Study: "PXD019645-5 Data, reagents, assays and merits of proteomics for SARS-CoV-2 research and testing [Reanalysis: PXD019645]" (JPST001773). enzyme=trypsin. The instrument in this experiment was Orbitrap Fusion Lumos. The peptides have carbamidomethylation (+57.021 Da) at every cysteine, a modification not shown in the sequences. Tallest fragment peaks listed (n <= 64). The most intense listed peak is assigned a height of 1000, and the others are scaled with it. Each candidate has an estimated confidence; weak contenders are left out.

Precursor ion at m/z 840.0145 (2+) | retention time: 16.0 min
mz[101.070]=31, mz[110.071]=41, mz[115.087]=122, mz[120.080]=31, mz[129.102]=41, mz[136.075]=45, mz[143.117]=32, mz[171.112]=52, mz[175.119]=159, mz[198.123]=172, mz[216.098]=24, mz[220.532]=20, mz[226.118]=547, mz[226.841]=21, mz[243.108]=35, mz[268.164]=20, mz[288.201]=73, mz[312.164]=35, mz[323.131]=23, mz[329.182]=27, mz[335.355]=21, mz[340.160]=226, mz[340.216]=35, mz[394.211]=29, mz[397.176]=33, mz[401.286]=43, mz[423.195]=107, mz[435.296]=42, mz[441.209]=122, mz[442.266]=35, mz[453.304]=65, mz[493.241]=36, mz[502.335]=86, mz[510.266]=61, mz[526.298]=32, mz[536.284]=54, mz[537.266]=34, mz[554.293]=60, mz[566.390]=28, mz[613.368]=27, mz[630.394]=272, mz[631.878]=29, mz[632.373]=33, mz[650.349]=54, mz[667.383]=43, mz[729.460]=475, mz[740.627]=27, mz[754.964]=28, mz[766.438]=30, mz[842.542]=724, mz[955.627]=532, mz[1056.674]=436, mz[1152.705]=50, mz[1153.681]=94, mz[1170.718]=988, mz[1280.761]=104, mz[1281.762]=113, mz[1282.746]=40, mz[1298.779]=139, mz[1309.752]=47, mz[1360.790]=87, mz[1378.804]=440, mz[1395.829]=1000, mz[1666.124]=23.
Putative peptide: LGIPQNTILVQTLLR
Certainty: 0.50
Other possibilities: LGIPQNTLLVQTLLR (confidence 0.50)
Observed mass: 1678.014 Da
Fragment annotation, taking the likeliest candidate: 101.070 -> Imm-Q, 143.117 -> a2, 171.112 -> b2, 175.119 -> y1, 198.123 -> internal PQ-CO, 216.098 -> internal NT, 226.118 -> internal PQ, 243.108 -> internal QN, 268.164 -> internal GIP, 288.201 -> y2, 329.182 -> internal NTI, 340.160 -> internal PQN, 401.286 -> y3, 441.209 -> internal PQNT, 442.266 -> internal NTIL, 502.335 -> y4, 554.293 -> internal PQNTI, 613.368 -> y5-NH3, 630.394 -> y5, 729.460 -> y6, 754.964 -> y13 2+, 842.542 -> y7, 955.627 -> y8, 1056.674 -> y9, 1152.705 -> y10-H2O, 1153.681 -> y10-NH3, 1170.718 -> y10, 1280.761 -> y11-H2O, 1281.762 -> y11-H2O iso1, 1298.779 -> y11, 1378.804 -> y12-NH3, 1395.829 -> y12